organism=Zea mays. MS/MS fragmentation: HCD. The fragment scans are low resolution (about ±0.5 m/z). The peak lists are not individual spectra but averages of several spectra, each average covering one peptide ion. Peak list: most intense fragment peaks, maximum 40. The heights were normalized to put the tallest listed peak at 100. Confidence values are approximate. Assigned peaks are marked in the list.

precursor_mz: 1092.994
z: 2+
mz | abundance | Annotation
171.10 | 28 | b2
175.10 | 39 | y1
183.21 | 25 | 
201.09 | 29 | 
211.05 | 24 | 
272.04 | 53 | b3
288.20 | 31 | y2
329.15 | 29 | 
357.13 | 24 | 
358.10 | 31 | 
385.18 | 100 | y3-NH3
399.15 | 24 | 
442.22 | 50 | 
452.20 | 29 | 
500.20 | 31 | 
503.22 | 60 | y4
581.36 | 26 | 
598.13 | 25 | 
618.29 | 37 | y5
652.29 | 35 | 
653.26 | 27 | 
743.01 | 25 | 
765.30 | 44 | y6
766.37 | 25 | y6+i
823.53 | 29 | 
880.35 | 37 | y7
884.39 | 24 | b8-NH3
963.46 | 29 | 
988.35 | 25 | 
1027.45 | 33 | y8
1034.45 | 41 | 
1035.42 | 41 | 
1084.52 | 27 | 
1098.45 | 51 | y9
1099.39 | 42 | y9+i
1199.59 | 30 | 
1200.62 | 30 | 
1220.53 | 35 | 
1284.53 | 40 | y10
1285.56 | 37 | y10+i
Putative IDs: {"VATC(cam)NLNQWAM(ox)DFDTNLR": "99%"}
PTMs: carbamidomethylation on C4 and oxidation on M11
Chemical formula: C92H141N27O31S2
Calculated monoisotopic mass: 2183.9728 Da
Matched intensity: 48%
Residues the ladder does not order: V1-A2, C4-Q8, T15-N16